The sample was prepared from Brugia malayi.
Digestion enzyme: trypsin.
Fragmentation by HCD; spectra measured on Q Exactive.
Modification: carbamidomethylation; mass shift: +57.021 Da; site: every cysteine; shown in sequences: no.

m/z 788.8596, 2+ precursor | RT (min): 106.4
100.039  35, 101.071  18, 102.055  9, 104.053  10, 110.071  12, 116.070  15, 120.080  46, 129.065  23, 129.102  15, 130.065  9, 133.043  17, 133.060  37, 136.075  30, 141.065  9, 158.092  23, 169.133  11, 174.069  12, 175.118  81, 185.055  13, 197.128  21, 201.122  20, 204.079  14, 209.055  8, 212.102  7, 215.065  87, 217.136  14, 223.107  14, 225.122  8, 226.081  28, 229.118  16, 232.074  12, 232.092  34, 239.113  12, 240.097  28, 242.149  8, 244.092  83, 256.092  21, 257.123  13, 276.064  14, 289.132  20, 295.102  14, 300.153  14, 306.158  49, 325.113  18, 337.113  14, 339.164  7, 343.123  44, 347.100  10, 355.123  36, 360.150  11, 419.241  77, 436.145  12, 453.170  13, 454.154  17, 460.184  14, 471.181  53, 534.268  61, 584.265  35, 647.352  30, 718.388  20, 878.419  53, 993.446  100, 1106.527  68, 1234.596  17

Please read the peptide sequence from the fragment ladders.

For precursor m/z 788.8596 and charge 2+: neutral mass 1575.705 Da.

For the y series, read from the C-terminus and start from water plus a proton (19.018):
y1 175.118: +156.100 = R
y2 306.158: +131.040 = M
y3 419.241: +113.083 = L/I
y4 534.268: +115.027 = D
y5 647.352: +113.084 = L/I
y6 718.388: +71.036 = A
y7 878.419: +160.031 = C(+57.02)
y8 993.446: +115.027 = D
y9 1106.527: +113.081 = L/I
y10 1234.596: +128.069 = Q
Gap from the last y ion to MH+: 342.12 = an unread stretch

Beginning at a proton (1.007), read the b ions from the N-terminus:
b1 100.039: +99.032 = G with the terminal +42.01
b2 215.065: +115.026 = D
b3 343.123: +128.058 = Q
b4 471.181: +128.058 = Q
b5 584.265: +113.084 = L/I

Sequence matched: [+42.0106]-GDQQLDCALDLMR (theoretical mass 1575.702 Da). The ladders do not distinguish L from I.

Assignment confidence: 0.99
Assignments:
m/z 993.45: y8+
m/z 215.07: b2+
m/z 244.09: internal DQ
m/z 175.12: y1+
m/z 419.24: y3+
m/z 1106.53: y9+
m/z 534.27: y4+
m/z 471.18: b4+
m/z 878.42: y7+
m/z 306.16: y2+
m/z 343.12: b3+
m/z 100.04: b1+
m/z 584.27: b5+
m/z 647.35: y5+
m/z 158.09: y1-NH3+
m/z 289.13: y2-NH3+
m/z 718.39: y6+
m/z 201.12: internal LD-CO
m/z 325.11: b3-H2O+
m/z 101.07: imm. Q
m/z 454.15: b4-NH3+
m/z 1234.60: y10+
m/z 133.04: imm. C(cam)
m/z 229.12: internal LD
m/z 460.18: internal LDCA
m/z 276.06: internal DC
m/z 204.08: internal CA-CO
m/z 300.15: internal ALD
m/z 453.17: b4-H2O+
m/z 257.12: internal QQ
m/z 232.07: internal CA
m/z 104.05: imm. M
m/z 347.10: internal DCA
m/z 242.15: internal QL